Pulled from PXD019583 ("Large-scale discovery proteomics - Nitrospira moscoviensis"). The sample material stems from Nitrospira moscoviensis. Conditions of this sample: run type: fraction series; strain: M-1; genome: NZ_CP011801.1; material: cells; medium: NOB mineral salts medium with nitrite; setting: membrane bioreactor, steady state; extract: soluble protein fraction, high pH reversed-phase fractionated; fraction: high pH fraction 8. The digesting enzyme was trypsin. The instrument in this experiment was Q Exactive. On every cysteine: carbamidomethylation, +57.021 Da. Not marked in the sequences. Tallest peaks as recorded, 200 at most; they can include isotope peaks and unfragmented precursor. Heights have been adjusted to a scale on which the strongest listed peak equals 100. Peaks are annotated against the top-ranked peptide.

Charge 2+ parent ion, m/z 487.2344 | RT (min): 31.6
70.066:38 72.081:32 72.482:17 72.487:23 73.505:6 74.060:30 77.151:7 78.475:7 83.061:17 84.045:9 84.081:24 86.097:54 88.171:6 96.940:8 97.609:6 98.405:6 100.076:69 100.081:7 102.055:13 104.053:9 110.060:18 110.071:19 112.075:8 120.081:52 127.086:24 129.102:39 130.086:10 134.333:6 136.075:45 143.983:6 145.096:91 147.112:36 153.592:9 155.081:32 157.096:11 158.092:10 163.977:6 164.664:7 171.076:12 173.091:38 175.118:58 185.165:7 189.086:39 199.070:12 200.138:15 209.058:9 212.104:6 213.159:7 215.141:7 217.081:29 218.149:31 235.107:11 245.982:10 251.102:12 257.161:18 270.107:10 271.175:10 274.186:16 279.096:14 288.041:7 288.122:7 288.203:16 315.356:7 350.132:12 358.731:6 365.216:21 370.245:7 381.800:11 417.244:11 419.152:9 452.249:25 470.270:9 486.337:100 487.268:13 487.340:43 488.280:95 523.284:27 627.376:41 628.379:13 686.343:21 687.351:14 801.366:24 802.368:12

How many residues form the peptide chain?
Number of residues: 9.

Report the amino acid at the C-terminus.
Residue: lysine (K).

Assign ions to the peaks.
| m/z | ion |
|---|---|
| 74.060 | imm(T) |
| 84.081 | imm(K-NH3) |
| 120.081 | imm(F) |
| 129.102 | y1-H2O |
| 130.086 | y1-NH3 |
| 136.075 | imm(Y) |
| 145.096 | a2 |
| 147.112 | y1 |
| 155.081 | b2-H2O |
| 173.091 | b2 |
| 200.138 | y2-H2O |
| 218.149 | y2 |
| 270.107 | b3-H2O |
| 288.122 | b3 |
| 350.132 | internal-DYA |
| 365.216 | y3 |
| 452.249 | y4 |
| 523.284 | y5 |
| 686.343 | y6 |
| 687.351 | y6 13C |
| 801.366 | y7 |
| 802.368 | y7 13C |

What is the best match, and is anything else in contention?
ATDYASFAK
Match probability: 0.99

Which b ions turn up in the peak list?
b2 and b3.